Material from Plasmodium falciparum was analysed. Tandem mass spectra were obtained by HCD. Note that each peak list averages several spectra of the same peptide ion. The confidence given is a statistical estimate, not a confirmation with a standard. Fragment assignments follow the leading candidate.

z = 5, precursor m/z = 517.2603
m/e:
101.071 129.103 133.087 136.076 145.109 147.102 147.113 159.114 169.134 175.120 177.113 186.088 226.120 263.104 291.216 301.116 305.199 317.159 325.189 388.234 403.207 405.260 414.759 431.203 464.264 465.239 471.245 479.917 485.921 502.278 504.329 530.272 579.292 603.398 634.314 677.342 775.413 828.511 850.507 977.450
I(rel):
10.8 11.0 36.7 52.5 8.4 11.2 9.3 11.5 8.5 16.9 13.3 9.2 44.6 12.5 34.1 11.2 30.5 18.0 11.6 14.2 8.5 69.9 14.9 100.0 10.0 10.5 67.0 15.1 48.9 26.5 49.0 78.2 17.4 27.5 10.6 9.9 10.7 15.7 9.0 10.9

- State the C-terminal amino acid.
  K = lysine.

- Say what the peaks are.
  y_1 +K[iTRAQ4plex]: 291.22
y_2 +N: 405.26
y_3 +V: 504.33
y_4 +V: 603.40
y_6 +PQ: 828.51
y_6 2+: 414.76
b_2 +[iTRAQ4plex]-GD: 317.16
b_3 +N: 431.20
b_4 +V: 530.27
b_5 +F: 677.34
b_8 +DGQ: 977.45
y_2-NH3: 388.23
a_3: 403.21
a_4: 502.28
int GQ: 186.09
int PQ: 226.12
int FD: 263.10
int DGQ: 301.12
int PQV: 325.19
imm(Q): 101.07
imm(Y): 136.08
cleaved tag: 145.11

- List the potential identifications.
  * [iTRAQ4plex]-GDNVFDGQINGNESYPQVVNK[iTRAQ4plex] (near certain)

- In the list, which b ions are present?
  b2, b3, b4, b5 and b8.

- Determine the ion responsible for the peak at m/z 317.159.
  That's b_2 at m/z 317.159, in other words the first 2 residues (GD), charge 1+.

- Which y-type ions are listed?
  y1, y2, y3, y4 and y6.